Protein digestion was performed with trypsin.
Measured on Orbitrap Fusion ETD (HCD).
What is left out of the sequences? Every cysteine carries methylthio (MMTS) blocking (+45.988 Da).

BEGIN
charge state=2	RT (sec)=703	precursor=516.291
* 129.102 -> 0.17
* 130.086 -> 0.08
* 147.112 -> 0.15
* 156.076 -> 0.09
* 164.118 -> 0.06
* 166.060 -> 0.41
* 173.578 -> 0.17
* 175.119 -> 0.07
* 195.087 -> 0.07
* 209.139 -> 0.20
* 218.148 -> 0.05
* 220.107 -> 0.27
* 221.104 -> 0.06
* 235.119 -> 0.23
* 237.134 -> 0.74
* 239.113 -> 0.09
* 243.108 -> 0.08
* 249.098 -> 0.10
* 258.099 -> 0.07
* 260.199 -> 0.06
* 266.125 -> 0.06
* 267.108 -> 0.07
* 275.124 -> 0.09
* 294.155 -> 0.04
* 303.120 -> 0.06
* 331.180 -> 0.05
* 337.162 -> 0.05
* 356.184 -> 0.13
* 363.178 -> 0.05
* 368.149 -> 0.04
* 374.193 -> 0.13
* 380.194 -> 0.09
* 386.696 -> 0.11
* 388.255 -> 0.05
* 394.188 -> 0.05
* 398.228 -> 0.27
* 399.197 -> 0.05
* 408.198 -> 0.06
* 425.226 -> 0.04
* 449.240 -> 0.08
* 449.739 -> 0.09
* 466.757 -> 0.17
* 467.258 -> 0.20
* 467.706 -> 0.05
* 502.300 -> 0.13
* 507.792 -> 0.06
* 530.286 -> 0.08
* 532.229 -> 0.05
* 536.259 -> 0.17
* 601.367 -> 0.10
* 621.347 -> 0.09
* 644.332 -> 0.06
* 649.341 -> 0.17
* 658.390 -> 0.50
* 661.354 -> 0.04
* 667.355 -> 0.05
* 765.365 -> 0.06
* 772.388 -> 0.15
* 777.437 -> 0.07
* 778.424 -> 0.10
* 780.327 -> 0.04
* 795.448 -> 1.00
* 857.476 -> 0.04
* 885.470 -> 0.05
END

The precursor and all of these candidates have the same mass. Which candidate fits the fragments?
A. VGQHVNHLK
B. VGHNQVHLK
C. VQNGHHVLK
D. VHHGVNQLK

The answer is D, VHHGVNQLK.

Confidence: firm, 99%
Matched peaks: 147.11 [y_1], 260.20 [y_2], 388.26 [y_3], 502.30 [y_4], 601.37 [y_5], 658.39 [y_6], 795.45 [y_7], 398.23 [y_7++], 466.76 [y_8++], 237.13 [b_2], 374.19 [b_3], 530.29 [b_5], 644.33 [b_6], 772.39 [b_7], 386.70 [b_7++], 885.47 [b_8], 129.10 [y_1-H2O], 130.09 [y_1-NH3], 778.42 [y_7-NH3], 356.18 [b_3-H2O], 209.14 [a_2], 857.48 [a_8], 195.09 [internal HG], 243.11 [internal NQ], 275.12 [internal HH], 294.16 [internal HGV], 399.20 [internal GVNQ], 408.20 [internal HGVN]